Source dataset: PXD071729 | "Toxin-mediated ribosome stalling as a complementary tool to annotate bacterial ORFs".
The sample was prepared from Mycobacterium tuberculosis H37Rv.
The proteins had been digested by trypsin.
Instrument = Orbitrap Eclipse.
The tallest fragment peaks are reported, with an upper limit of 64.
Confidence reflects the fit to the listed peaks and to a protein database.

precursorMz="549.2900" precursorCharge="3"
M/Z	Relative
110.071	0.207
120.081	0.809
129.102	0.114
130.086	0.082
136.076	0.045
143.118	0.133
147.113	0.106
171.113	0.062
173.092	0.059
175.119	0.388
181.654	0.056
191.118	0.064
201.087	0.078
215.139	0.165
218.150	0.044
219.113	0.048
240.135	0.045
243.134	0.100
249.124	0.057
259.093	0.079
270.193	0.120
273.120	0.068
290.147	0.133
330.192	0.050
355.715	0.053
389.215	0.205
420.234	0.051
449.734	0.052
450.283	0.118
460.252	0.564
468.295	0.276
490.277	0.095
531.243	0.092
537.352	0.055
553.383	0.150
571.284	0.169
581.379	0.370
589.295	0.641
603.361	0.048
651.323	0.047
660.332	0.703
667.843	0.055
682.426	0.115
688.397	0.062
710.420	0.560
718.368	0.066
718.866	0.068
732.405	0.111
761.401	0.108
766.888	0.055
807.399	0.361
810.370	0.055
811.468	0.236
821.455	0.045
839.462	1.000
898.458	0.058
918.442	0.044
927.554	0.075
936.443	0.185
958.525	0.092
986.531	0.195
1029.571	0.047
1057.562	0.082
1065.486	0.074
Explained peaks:
- 120.08: Imm-F
- 143.12: int AV-CO
- 171.11: int AV
- 173.09: int AE-CO
- 175.12: y1
- 191.12: int FA-CO
- 201.09: int AE
- 215.14: int TL
- 219.11: int FA
- 243.13: int LE
- 259.09: int EE
- 270.19: b2
- 273.12: y2-NH3
- 290.15: y2
- 355.72: b6 2+
- 389.22: y3
- 420.23: b7 2+
- 450.28: b4-H2O
- 460.25: y4
- 468.30: b4
- 553.38: a5
- 571.28: y5-H2O
- 581.38: b5
- 589.30: y5
- 660.33: y6
- 682.43: a6
- 710.42: b6
- 807.40: y7
- 811.47: a7
- 821.46: b7-H2O
- 839.46: b7
- 936.44: y8
- 986.53: b8
- 1029.57: a9
- 1057.56: b9
- 1065.49: y9
Candidate: RIPTLEEFAEAVDR (0.99)
Calculated monoisotopic mass: 1644.8471 Da
Share of listed intensity explained: 81%
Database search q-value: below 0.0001
From protein: Conserved protein (Rv0580c, O53777)
Protein's organism: Mycobacterium tuberculosis